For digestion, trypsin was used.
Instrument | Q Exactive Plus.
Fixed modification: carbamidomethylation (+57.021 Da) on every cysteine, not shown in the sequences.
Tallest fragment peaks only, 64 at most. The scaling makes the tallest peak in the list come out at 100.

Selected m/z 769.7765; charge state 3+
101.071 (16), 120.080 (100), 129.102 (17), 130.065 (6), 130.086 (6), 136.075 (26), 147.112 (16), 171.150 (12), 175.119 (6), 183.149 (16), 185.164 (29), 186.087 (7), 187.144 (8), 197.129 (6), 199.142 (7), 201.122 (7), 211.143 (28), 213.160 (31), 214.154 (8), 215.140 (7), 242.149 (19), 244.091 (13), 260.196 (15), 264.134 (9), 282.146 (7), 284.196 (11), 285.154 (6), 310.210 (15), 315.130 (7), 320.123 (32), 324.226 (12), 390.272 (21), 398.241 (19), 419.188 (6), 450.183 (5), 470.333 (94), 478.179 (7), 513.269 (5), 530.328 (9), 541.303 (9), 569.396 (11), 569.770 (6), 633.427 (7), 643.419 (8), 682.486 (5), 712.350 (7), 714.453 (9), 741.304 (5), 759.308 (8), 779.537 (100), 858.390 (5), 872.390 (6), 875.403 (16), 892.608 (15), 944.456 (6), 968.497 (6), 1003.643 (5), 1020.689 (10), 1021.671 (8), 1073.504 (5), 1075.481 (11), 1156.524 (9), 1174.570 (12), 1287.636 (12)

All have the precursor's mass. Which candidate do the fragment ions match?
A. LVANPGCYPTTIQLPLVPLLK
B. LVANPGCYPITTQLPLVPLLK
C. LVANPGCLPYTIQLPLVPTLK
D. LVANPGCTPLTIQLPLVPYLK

Option: A; peptide: LVANPGCYPTTIQLPLVPLLK. Totals of matched b and y ions: 18 for A, 16 for B, 6 for C and 6 for D.

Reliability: 99%
Labelled peaks: 101.071 = imm. Q, 129.102 = y1-H2O, 130.086 = y1-NH3, 136.075 = imm. Y, 147.112 = y1, 183.149 = internal LP-CO, 185.164 = a2, 186.087 = internal AN, 187.144 = y3++, 197.129 = internal VP, 211.143 = internal LP, 213.160 = b2, 214.154 = internal IQ-CO, 215.140 = internal TI, 242.149 = internal IQ, 260.196 = y2, 284.196 = b3, 285.154 = internal VAN, 310.210 = internal PLV, 324.226 = internal LPL, 390.272 = y7++, 398.241 = b4, 470.333 = y4, 569.396 = y5, 682.486 = y6, 712.350 = b7, 779.537 = y7, 858.390 = b8-NH3, 875.403 = b8, 892.608 = y8, 1003.643 = y9-NH3, 1020.689 = y9, 1073.504 = b10, 1156.524 = b11-H2O, 1174.570 = b11, 1287.636 = b12